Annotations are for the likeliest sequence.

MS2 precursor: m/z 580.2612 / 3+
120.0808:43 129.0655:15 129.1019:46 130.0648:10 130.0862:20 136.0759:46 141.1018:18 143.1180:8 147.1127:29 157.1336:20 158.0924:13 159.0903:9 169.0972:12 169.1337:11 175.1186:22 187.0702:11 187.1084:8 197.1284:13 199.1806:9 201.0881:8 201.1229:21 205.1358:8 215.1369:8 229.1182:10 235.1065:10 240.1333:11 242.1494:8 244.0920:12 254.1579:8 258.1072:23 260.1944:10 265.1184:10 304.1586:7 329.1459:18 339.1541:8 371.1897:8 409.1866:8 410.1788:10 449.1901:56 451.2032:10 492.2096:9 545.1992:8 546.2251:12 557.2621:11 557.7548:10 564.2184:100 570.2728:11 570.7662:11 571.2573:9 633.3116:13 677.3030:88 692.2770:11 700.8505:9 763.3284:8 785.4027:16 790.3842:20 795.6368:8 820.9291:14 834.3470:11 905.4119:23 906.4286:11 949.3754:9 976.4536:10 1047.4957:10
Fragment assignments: 129.0655 b2+, 136.0759 imm(Y), 158.0924 y1-NH3+, 175.1186 y1+, 187.0702 AD internal, 201.0881 AE internal, 201.1229 DI-CO internal, 229.1182 DI internal, 235.1065 YA internal, 258.1072 b3+, 329.1459 b4+, 339.1541 y6++, 371.1897 AADI internal, 449.1901 y4+, 564.2184 y5+, 677.3030 y6+, 692.2770 b7+, 763.3284 b8+, 790.3842 y7+, 905.4119 y8+, 949.3754 b10+, 976.4536 y9+, 1047.4957 y10+
Proposed peptide: GAEAEYAAADIIDC[+57.0215]GGR, probability 99%
Elemental formula: C71H111N21O28S | Error: -0.6 ppm | Backbone bonds with an ion: 11 of 16 | Source protein: Imidazolonepropionase (hutI, A0ABN3ZFY3) | Residues whose order the peaks leave open: G1-A2, E5-A7, C14-G16

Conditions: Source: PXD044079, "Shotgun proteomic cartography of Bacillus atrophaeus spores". Sampled organism(s): Bacillus atrophaeus ATCC 9372. Conditions of this sample: strain: ATCC 9372; material: spores; extract: SDS-PAGE single band, trypsin digest. The proteins were cleaved with trypsin. Instrument | Q Exactive HF.